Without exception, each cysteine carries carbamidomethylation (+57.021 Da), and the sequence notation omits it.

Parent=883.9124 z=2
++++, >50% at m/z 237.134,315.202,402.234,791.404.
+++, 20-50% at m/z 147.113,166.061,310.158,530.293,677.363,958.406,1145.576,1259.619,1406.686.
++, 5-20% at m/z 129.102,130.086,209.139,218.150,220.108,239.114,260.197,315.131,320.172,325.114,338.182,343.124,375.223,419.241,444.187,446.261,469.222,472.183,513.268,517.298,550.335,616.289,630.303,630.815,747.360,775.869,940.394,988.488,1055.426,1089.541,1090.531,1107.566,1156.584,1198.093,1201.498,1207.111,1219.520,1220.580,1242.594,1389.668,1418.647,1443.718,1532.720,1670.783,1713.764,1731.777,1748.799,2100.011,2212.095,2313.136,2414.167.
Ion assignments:
147.113	y1
218.150	y2
315.202	y3
402.234	y4
530.293	y5
677.363	y6
791.404	y7
1145.576	y8
1259.619	y9
1406.686	y10
747.360	y11++
775.869	y12++
129.102	y1-H2O
130.086	y1-NH3
513.268	y5-NH3
1242.594	y9-NH3
1389.668	y10-NH3
1532.720	y12-H2O
343.124	b4-H2O
958.406	b7-H2O
1219.520	b9-H2O
469.222	int(NK[Biotin])
616.289	int(FNK[Biotin])
Sequences that fit: {"ESGSFNK[Biotin]NFQSPAK": "90%"}
Modifications: biotinylation on K7; Molecular formula: C77H115N21O25S; Monoisotopic mass: 1765.8094 Da; Bond coverage: 12 of 13; Precursor neutral mass: 1765.810 Da; Residues whose order the peaks leave open: E1-S2

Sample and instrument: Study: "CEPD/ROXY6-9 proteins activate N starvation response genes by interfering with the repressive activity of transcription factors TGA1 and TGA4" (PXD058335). Organism(s): Arabidopsis thaliana. The sample: strain: Col-0; material: root; treatment: biotin 150 µM, 1 h; extract: streptavidin pull-down of biotinylated proteins. Peptides were produced with trypsin as the protease. Instrument used: Q Exactive HF. Fragment m/z values are singly charged equivalents where a charge could be assigned, and as recorded otherwise.